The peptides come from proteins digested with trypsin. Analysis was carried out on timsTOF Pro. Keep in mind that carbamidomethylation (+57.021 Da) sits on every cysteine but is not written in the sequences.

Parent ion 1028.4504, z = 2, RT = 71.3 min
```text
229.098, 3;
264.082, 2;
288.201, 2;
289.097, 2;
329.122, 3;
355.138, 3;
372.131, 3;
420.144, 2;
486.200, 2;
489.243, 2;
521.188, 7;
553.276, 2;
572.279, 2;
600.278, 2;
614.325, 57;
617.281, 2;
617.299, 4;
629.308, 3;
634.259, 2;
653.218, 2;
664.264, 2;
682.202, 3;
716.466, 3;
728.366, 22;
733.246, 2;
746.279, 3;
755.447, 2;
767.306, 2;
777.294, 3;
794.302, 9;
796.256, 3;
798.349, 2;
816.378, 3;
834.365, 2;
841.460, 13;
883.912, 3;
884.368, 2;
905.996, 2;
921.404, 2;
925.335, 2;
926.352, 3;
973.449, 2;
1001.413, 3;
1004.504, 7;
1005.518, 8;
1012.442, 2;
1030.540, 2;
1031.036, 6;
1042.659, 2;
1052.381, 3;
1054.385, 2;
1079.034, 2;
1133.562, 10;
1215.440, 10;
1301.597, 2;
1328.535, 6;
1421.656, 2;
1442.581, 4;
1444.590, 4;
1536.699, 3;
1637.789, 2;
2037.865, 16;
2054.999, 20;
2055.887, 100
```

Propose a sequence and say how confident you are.
MCQTCLEEYLNPNDIR
P(correct): 0.99

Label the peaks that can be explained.
2055.887 -> precursor, 614.325 -> y5, 728.366 -> y6, 841.460 -> y7, 1215.440 -> b9, 1133.562 -> y9, 794.302 -> b6, 521.188 -> b4, 1004.504 -> y8, 1328.535 -> b10, 1442.581 -> b11, 1052.381 -> b8, 288.201 -> y2, 264.082 -> a2, 420.144 -> b3

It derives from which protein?
Carbamoyltransferase (Fjoh_3910, A5FCZ2), residues 158 to 173.

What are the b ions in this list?
b3, b4, b6, b8, b9, b10 and b11.

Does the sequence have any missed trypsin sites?
No site was missed.

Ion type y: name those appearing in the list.
y2, y5, y6, y7, y8 and y9.